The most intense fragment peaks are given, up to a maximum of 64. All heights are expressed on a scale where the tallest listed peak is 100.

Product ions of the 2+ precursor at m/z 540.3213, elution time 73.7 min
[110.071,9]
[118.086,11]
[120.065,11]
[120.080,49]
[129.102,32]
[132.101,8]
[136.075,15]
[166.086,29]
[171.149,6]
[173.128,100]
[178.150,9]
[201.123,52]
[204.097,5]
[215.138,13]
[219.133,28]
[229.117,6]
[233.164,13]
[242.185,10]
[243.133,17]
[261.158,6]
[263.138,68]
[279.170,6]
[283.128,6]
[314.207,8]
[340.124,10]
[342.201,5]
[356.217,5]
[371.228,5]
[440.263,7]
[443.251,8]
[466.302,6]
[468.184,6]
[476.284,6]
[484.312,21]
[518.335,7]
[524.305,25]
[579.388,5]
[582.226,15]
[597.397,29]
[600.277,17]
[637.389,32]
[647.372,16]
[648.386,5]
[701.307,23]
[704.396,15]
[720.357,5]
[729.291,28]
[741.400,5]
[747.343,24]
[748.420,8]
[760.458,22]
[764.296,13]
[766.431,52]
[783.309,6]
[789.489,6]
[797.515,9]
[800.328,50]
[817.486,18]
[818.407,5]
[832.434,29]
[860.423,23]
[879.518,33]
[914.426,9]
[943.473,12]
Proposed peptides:
1) SLIEIKLYT	near certain
Elemental formula: C51H86N10O15; Share of listed intensity explained: 35%; Bonds covered: 6 of 8; Neutral mass: 1078.628 Da
Fragment matches: y1+ = 120.07, Y immonium = 136.08, a2+ = 173.13, b2+ = 201.12, y2+ = 283.13, b3+ = 314.21, int LIE = 356.22, int EIK = 371.23, y7++ = 440.26, b4+ = 443.25, int IEIK = 484.31, int IKLY = 518.34, y4+ = 524.31, y5+ = 637.39, y6-H2O+ = 748.42, y6+ = 766.43, b7+ = 797.52, y7+ = 879.52

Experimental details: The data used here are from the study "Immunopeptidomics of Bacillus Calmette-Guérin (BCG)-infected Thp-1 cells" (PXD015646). Experimental condition: organism: Homo sapiens infected with Mycobacterium bovis BCG; strain: THP-1; material: macrophage-like cells (PMA-differentiated); treatment: infection with BCG-GFP; extract: HLA class I-bound peptides (W6/32 immunoprecipitation); fraction: pooled odd HPLC fractions. No protease step here; the peptides were measured undigested. The mass spectrometer was Orbitrap Fusion Lumos.